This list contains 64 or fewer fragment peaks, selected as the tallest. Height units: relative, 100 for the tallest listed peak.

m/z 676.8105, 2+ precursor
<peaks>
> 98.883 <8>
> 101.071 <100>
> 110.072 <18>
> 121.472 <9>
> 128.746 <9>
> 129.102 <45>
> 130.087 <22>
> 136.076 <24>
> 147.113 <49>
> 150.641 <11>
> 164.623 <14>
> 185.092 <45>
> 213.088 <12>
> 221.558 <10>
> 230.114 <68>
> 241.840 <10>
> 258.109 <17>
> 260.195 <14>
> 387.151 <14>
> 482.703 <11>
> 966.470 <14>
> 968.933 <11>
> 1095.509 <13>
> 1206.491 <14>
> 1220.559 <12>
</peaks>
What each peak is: 147.113 -> y1 +K, 260.195 -> y2 +L, 966.470 -> y7, 1095.509 -> y8 +E, 258.109 -> b2 +[Carbamidomethyl]-AE, 387.151 -> b3 +E, 1206.491 -> b9, 129.102 -> y1-H2O, 130.087 -> y1-NH3, 101.071 -> a1, 230.114 -> a2, 110.072 -> H immonium, 136.076 -> Y immonium
Candidate: [Carbamidomethyl]-AEEYHQDYLK (30%) or AE[Carbamidomethyl]EYHQDYLK (5%)
The peaks do not settle the modification site.

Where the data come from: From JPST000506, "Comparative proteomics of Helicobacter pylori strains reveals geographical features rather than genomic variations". Sample conditions: organism: Helicobacter pylori. The peptides come from proteins digested with trypsin.